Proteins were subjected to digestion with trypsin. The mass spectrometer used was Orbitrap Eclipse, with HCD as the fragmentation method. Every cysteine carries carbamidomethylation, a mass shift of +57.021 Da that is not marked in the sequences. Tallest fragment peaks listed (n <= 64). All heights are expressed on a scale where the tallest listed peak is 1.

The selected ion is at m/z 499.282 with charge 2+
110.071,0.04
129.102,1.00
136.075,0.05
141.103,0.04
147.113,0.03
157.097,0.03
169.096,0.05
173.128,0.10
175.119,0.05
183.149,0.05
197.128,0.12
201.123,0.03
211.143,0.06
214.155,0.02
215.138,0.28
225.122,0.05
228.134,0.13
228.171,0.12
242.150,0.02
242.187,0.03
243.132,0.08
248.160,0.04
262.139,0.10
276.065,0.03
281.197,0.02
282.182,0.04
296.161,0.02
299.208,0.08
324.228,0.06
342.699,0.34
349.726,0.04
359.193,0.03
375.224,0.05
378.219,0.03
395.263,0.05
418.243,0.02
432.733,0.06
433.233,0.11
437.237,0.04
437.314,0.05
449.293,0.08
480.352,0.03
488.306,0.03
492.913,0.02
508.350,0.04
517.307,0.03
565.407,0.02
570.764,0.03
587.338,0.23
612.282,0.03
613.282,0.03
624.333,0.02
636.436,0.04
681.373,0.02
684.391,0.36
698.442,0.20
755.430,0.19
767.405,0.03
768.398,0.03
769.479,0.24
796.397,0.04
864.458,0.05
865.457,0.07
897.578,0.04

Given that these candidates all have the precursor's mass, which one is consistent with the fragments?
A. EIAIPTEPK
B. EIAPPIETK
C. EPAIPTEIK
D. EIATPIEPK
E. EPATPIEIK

(B)

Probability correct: 0.99
Assignments: 129.102: y1-H2O | 684.391: y6 | 342.699: y6^2 | 215.138: a2 | 587.338: y5 | 755.430: y7 | 243.132: b2 | 225.122: b2-H2O | 282.182: IAP internal | 248.160: y2 | 437.237: PPIE internal | 147.113: y1 | 359.193: y3-H2O | 378.219: y7^2 | 296.161: b3-H2O
Probably co-isolated: VKAPLLLKD/2 at m/z 498.82, with 228.171: b2 | 262.139: y2 | 299.208: b3 | 375.224: y3 | 488.306: y4 | 698.442: y6 | 769.479: y7 | 897.578: y8